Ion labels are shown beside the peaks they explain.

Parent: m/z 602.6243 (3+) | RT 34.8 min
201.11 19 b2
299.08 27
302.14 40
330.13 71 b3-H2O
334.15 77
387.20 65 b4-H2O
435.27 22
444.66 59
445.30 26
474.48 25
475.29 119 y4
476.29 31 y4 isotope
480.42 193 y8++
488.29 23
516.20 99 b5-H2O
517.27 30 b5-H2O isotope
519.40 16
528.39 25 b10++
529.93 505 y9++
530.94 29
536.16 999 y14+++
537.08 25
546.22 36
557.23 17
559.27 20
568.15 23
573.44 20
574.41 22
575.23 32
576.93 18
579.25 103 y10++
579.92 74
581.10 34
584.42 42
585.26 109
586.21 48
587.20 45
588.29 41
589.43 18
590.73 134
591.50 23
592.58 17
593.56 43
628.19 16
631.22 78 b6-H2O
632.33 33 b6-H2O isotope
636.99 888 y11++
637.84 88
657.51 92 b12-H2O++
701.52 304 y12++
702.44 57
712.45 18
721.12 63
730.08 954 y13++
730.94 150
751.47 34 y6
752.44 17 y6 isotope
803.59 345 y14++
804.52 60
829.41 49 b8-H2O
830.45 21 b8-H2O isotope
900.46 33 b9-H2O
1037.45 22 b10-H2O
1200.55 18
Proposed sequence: EAFGEDVVAHYLN[Deamidated]NAR, probability 55% or EAFGEDVVAHYLNN[Deamidated]AR, probability 45%
From protein: Glutamine synthetase (glnA4, A0A045IFV7)
Protein positions: 420-435
Taxon: Mycobacterium tuberculosis
Measured neutral mass: 1804.851 Da

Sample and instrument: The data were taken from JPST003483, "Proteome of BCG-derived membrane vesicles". The biological source of the sample is Mycobacterium tuberculosis variant bovis BCG. The proteomes of membrane vesicles (extracellular vesicles) from Mycobacterium bovis BCG were compared between two culture conditions: static culture in Sauton's medium, used for vaccine production, and planktonic culture in Mueller-Hinton II broth. Two samples came from each condition. Sample conditions: strain: BCG; material: membrane vesicles; extract: SDS-PAGE in-gel tryptic digest. Digested with trypsin. The data come from LTQ Orbitrap Velos Pro. Fragments were measured at unit resolution, so match them within 0.5 m/z.